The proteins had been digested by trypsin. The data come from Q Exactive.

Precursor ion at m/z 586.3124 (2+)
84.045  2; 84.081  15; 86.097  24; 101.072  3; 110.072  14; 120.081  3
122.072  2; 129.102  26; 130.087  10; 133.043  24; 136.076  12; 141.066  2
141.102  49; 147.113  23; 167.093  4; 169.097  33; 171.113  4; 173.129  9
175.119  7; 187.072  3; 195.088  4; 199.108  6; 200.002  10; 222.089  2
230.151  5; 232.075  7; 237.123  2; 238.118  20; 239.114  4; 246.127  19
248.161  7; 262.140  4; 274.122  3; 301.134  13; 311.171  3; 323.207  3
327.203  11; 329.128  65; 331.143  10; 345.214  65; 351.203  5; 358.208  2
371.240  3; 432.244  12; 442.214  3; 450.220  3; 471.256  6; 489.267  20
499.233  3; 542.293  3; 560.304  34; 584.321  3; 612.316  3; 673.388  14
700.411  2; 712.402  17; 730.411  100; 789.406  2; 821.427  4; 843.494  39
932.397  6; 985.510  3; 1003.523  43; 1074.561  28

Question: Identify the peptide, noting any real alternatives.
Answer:
* PAC[Carbamidomethyl]IGLAGSPTK (99%)

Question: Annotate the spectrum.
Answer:
- 147.11: y1
- 248.16: y2
- 345.21: y3
- 432.24: y4
- 489.27: y5
- 560.30: y6
- 673.39: y7
- 730.41: y8
- 843.49: y9
- 1003.52: y10
- 1074.56: y11
- 169.10: b2
- 329.13: b3
- 442.21: b4
- 499.23: b5
- 612.32: b6
- 129.10: y1-H2O
- 130.09: y1-NH3
- 230.15: y2-H2O
- 327.20: y3-H2O
- 471.26: y5-H2O
- 542.29: y6-H2O
- 712.40: y8-H2O
- 985.51: y10-H2O
- 141.10: a2
- 301.13: a3
- 584.32: a6
- 171.11: int. IG
- 199.11: int. PT
- 232.08: int. AC[Carbamidomethyl]
- 246.13: int. C[Carbamidomethyl]I-CO
- 274.12: int. C[Carbamidomethyl]I
- 331.14: int. C[Carbamidomethyl]IG
- 84.08: imm K-NH3
- 86.10: imm L/I
- 133.04: imm C(cam)

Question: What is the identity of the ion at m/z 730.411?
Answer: That peak, m/z 730.411, is y8: the last 8 residues (GLAGSPTK), charge 1+.

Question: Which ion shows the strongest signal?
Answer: That peak, m/z 730.411, is y8: the last 8 residues (GLAGSPTK), charge 1+.

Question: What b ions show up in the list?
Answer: b2, b3, b4, b5 and b6.